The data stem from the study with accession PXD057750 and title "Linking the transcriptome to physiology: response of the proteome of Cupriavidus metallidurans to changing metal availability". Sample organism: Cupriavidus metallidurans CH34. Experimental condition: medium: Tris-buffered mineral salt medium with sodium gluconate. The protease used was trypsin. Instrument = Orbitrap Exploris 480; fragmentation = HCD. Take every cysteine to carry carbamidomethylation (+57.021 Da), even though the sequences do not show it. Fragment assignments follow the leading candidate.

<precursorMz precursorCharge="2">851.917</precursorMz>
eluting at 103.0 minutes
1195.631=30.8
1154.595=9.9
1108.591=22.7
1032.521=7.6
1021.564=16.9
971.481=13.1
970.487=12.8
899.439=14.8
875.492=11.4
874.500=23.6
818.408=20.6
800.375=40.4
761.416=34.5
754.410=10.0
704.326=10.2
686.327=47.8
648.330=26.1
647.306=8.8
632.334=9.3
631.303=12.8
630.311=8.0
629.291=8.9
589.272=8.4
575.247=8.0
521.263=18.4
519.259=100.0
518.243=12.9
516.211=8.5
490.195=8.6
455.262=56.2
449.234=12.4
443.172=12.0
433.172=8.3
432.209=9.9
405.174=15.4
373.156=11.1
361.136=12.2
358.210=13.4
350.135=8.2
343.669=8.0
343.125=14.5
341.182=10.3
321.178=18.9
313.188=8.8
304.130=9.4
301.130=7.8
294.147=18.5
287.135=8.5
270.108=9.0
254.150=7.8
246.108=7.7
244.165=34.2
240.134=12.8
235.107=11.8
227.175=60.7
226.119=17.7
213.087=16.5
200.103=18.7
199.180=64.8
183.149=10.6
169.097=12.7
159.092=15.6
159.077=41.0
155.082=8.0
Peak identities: y3+ (321.18); y4+ (449.23); y6+ (648.33); y7+ (761.42); y8+ (874.50); y9+ (1021.56); y10+ (1108.59); y11+ (1195.63); b2+ (159.08); b3+ (246.11); b4+ (361.14); y4-NH3+ (432.21); y6-NH3+ (631.30); b4-H2O+ (343.13); b5-H2O+ (490.20); int AQS (287.14); int LQA (313.19); int SDF (350.14)
Candidate: SASDFSSFLLQAQSSK
ID confidence: 0.99
Modifications: none
Formula: C74H115N19O27
Explained intensity: 27%
Cleavages seen: 11 of 15
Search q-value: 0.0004
Residues whose order the peaks leave open: S1-A2, Q11-A12, S14-K16